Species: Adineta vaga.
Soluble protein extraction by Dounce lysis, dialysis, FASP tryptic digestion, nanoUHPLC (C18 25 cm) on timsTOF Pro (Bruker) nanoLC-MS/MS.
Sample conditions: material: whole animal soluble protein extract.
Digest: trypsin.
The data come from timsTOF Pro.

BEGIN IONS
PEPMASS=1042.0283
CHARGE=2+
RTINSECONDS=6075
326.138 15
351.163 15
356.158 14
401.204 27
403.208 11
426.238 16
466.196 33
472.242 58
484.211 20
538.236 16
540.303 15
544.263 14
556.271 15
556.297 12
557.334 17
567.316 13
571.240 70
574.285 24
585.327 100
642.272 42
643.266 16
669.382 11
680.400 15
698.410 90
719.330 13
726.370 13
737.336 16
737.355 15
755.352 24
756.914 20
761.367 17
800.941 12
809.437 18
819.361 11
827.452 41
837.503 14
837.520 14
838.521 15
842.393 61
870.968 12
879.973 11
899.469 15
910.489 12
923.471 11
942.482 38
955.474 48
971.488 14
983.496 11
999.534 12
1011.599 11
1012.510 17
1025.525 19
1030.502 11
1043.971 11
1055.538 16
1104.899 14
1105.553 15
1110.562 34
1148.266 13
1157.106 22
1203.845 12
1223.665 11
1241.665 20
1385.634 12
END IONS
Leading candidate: SALEALLEDSVISLASGTGYS
ID confidence: 99%
Modified residues: none
Elemental formula: C90H147N21O35
Theoretical neutral mass: 2082.0368 Da
Explained intensity: 59%
Source protein: H15 domain-containing protein (XAT740_LOCUS17899, A0A814NLR1)
Cleavage: one end was not made by the enzyme
Residues the ladder does not order: S1-E4, S10-V11, G17-T18, G19-S21
Assigned peaks:
mz,ion
585.327,b6
698.410,b7
571.240,y6
842.393,y9
472.242,b5
955.474,y10
642.272,y7
827.452,b8
942.482,b9
1110.562,b11-H2O
466.196,y5-H2O
401.204,b4
755.352,y8
484.211,y5
1241.665,b12
809.437,b8-H2O
557.334,a6
326.138,y3
737.355,y8-H2O
680.400,b7-H2O
567.316,b6-H2O
1385.634,y14
1223.665,b12-H2O